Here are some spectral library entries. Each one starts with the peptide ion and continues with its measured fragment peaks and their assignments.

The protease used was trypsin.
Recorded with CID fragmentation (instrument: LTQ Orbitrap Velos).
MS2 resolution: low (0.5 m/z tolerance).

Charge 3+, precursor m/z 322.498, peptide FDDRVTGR
120.05 / 16 "imm. F"
175.08 / 1
177.07 / 2
205.04 / 2
216.99 / 2
232.12 / 2
235.03 / 4
258.22 / 6
263.10 / 6 "b2"
267.35 / 1
272.21 / 1
274.16 / 3
275.43 / 1
276.16 / 1
277.10 / 1
287.07 / 1
294.50 / 5
295.14 / 1
303.17 / 6
304.15 / 5
305.10 / 4
307.51 / 1
310.06 / 7
311.08 / 1
313.42 / 3
315.75 / 1
316.49 / 2
333.18 / 5 "y3"
334.29 / 1
336.76 / 5
343.51 / 4
344.31 / 1
352.27 / 52 "y6++"
367.48 / 1
400.86 / 3
403.23 / 3
409.82 / 100 "y7++"
438.21 / 4
439.29 / 2
543.34 / 2
Certainty: 0.99

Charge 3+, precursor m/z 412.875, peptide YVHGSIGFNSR
177.08 / 10
205.05 / 8
253.58 / 8
262.18 / 46 "y2"
281.92 / 12
290.70 / 40 "y5++"
306.30 / 25
315.25 / 84
320.26 / 9
329.06 / 12
334.80 / 10
343.78 / 36
357.77 / 15 "b7++"
359.16 / 8 "y3-NH3"
376.19 / 100 "y3"
377.18 / 14 "y3 isotope"
395.18 / 12
400.63 / 9
401.33 / 10
402.99 / 9
403.93 / 10
417.36 / 12
422.40 / 9 "b8-H2O++"
431.31 / 17 "b8++"
480.07 / 7
488.05 / 13 "y9++ or b9++"
508.93 / 58
509.86 / 9
523.28 / 30 "y4"
524.27 / 7 "y4 isotope"
544.27 / 8 "b5"
551.33 / 7
580.34 / 53 "y5"
581.31 / 11 "y5 isotope"
622.41 / 22
639.32 / 15 "b6-H2O"
657.38 / 33 "b6"
658.40 / 9 "b6 isotope"
714.36 / 27 "b7"
715.40 / 7 "b7 isotope"
Certainty: 0.99

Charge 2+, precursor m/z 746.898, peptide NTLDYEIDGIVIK
359.26 / 21 "y3"
444.26 / 15 "b4"
529.43 / 26 "y5"
589.28 / 9 "b5-H2O"
607.22 / 13 "b5"
639.46 / 11 "y11++"
644.47 / 35 "y6"
682.49 / 16
689.74 / 10
718.41 / 13 "b6-H2O"
719.44 / 12
720.64 / 9
728.78 / 23
729.42 / 21
733.17 / 10
736.24 / 12 "b6"
737.17 / 10
738.02 / 43 "precursor-H2O++"
757.54 / 41 "y7"
766.11 / 22
803.83 / 27
831.42 / 9 "b7-H2O"
832.39 / 11 "b7-NH3"
846.86 / 13
849.44 / 14 "b7"
886.59 / 57 "y8"
887.63 / 8 "y8 isotope"
914.23 / 14
964.46 / 13 "b8"
1049.66 / 65 "y9"
1050.71 / 12 "y9 isotope"
1116.55 / 12 "b10-H2O"
1134.55 / 36 "b10"
1135.63 / 9 "b10 isotope"
1164.63 / 100 "y10"
1165.66 / 22 "y10 isotope"
1233.62 / 15 "b11"
1277.77 / 53 "y11"
1278.78 / 15 "y11 isotope"
1346.66 / 20 "b12"
Certainty: 0.99

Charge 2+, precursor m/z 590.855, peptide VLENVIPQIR
185.08 / 2 "a2"
213.10 / 4 "b2"
342.17 / 3 "b3"
438.28 / 3 "b4-H2O"
439.17 / 2
456.23 / 5 "b4"
475.84 / 2
484.82 / 9 "y8++"
510.28 / 3
513.32 / 100 "y4"
514.34 / 9 "y4 isotope"
527.34 / 6 "a5"
537.11 / 3
538.27 / 16 "b5-NH3"
539.32 / 4 "b5-NH3 isotope"
541.26 / 3 "y9++"
555.27 / 34 "b5"
556.30 / 2 "b5 isotope"
569.45 / 3
572.42 / 3
573.27 / 3
581.63 / 5
582.34 / 3
623.48 / 2
626.41 / 62 "y5"
627.41 / 7 "y5 isotope"
640.42 / 3 "a6"
651.29 / 23 "b6-NH3"
652.38 / 3 "b6-NH3 isotope"
668.39 / 45 "b6"
669.39 / 6 "b6 isotope"
706.95 / 6
721.34 / 7
725.45 / 9 "y6"
735.75 / 2
839.52 / 17 "y7"
840.60 / 2 "y7 isotope"
968.57 / 13 "y8"
969.53 / 3 "y8 isotope"
1006.62 / 3 "b9"
Certainty: 0.99

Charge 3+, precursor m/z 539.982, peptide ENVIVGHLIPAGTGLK
297.24 / 2
322.29 / 36 "y7++"
325.12 / 5 "b3-H2O"
393.27 / 7
410.22 / 5
421.27 / 3
422.69 / 2
431.72 / 3 "b8++"
438.22 / 30 "b4-H2O"
439.21 / 3
465.37 / 15
474.42 / 18
475.31 / 4
479.38 / 21 "b9-H2O++"
488.36 / 18 "b9++"
492.33 / 7
503.93 / 2 "y10++"
507.14 / 2
514.91 / 6
521.28 / 3
522.24 / 3
523.30 / 5
530.44 / 3
532.42 / 21 "y11++"
582.00 / 51 "y12++"
631.61 / 4
637.63 / 37
638.55 / 34
643.41 / 100 "y7"
644.37 / 18 "y7 isotope"
670.75 / 5
688.05 / 15 "y14++"
717.34 / 3
756.52 / 3 "y8"
844.48 / 27 "b8-H2O"
845.45 / 5 "b8-H2O isotope"
862.50 / 7 "b8"
957.55 / 13 "b9-H2O"
958.57 / 5
975.54 / 4 "b9"
Certainty: 0.99

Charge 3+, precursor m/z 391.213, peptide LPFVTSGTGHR
183.13 / 6 "a2"
211.11 / 6 "b2"
219.12 / 2
233.16 / 4
235.70 / 2
247.22 / 2
261.14 / 4
264.30 / 2 "y5++"
298.76 / 2
307.83 / 2 "y6++"
312.20 / 2
315.34 / 3
321.26 / 6
347.66 / 34
349.29 / 3
353.63 / 100 "y10+++"
354.37 / 3
358.11 / 12 "b3 or y7++"
358.86 / 3
369.20 / 6 "y3"
370.53 / 2
373.28 / 2
375.26 / 2
379.37 / 12
385.18 / 4
398.94 / 2
407.82 / 9 "y8++"
463.49 / 2
472.44 / 14 "y9-H2O++"
481.41 / 56 "y9++"
499.60 / 1
521.10 / 27 "y10-H2O++ or y10-NH3++"
527.36 / 2 "y5"
529.97 / 72 "y10++"
530.85 / 1
535.70 / 3
536.54 / 2
614.41 / 2
668.45 / 2
715.43 / 4 "y7"
Certainty: 0.99